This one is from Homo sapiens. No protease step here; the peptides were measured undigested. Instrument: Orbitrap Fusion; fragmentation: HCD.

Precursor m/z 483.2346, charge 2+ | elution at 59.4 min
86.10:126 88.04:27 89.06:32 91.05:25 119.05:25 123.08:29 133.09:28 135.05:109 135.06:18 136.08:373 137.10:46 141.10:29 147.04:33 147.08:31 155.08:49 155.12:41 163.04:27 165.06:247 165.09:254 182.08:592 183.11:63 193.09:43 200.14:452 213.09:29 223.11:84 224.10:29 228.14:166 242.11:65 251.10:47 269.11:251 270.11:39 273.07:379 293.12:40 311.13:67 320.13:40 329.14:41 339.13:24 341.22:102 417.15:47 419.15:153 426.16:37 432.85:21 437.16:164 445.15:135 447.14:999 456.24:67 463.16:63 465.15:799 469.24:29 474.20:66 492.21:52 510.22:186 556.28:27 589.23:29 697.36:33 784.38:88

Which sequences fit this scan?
{"NLLDPGSSY": "near certain"}

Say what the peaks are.
L/I immonium: 86.10
D immonium: 88.04
Y immonium: 136.08
y1: 182.08
a2: 200.14
internal PGS-H2O: 224.10
b2: 228.14
internal PGS: 242.11
y2-H2O: 251.10
y2: 269.11
internal DPG: 270.11
internal PGSS: 329.14
b3: 341.22
b4: 456.24
y5-H2O: 492.21
y5: 510.22
b7: 697.36
b8: 784.38